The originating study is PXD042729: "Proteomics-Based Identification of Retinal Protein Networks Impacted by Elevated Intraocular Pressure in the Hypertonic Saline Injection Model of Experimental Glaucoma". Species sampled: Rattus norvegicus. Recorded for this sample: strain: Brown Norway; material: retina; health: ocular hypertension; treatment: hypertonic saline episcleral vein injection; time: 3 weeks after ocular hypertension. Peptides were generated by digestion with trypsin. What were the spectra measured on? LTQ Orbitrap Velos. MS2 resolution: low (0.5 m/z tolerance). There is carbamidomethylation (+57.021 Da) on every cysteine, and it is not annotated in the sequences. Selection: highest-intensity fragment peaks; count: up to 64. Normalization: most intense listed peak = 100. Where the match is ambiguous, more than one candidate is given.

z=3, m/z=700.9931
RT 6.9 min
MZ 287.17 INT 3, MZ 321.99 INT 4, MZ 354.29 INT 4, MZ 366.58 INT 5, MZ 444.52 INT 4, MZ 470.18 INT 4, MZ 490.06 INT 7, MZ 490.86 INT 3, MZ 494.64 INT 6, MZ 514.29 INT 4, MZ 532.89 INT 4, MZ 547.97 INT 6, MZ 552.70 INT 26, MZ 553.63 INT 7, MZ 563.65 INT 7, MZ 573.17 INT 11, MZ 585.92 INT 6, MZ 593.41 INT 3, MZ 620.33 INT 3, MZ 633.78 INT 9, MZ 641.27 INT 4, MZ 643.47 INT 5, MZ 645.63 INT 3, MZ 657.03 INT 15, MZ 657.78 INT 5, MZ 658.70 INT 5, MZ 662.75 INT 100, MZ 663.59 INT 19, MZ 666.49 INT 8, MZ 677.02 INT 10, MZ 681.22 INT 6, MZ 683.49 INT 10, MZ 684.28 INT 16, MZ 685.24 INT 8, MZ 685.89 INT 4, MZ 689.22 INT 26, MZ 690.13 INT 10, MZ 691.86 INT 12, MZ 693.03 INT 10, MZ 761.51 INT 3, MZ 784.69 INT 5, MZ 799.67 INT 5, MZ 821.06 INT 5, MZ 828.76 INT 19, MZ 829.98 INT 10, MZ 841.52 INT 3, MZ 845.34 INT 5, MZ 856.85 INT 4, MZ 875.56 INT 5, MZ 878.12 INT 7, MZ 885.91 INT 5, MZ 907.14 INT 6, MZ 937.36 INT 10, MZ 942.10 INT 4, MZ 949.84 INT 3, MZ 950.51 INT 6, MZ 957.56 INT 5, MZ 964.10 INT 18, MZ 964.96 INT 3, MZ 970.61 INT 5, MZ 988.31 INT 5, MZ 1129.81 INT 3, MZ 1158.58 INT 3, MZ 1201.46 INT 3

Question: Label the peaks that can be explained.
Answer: y17^3 (662.75); y14^3 (552.70); y14^2 (828.76); b17^2 (964.10); y4 or y9^2 (573.17); y11^2 or b12-18^2 (677.02); y16^3 (633.78); b12^2 (685.89); b6 (620.33)

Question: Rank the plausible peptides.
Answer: DSQDSSEAHRQEASELRR
ID confidence: 0.99
Other possibilities: none close

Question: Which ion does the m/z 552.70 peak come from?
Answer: The signal at m/z 552.70 is annotated y14^3: the last 14 residues (SSEAHRQEASELRR), charge 3+.

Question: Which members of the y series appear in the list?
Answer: y14, y16 and y17.